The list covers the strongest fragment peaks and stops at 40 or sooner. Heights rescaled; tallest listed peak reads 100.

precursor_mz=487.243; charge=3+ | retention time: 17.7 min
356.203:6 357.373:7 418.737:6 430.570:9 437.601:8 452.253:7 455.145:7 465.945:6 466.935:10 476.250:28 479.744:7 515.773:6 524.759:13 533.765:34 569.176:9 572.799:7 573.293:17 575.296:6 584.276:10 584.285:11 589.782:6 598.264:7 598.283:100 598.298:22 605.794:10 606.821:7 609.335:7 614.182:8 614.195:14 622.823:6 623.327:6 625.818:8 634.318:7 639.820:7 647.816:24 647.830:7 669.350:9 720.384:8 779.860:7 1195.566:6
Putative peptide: PRKPEEVDDEVF (0.90)
Theoretical neutral mass: 1458.6991 Da | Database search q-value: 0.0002 | Species: Mus musculus | Measured neutral mass: 1458.707 Da | Residues the ladder does not order: P1-V7
What each peak is: b7 2+ (418.737), b8 2+ (476.250), b9 2+ (533.765), b10 (1195.566), b10 2+ (598.283), b11 2+ (647.816), b9-H2O 2+ (524.759)

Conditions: The sample derives from Mus musculus. Conditions of this sample: material: liver; extract: endogenous peptide extract. No protease step here; the peptides were measured undigested. The peptides were measured on timsTOF HT.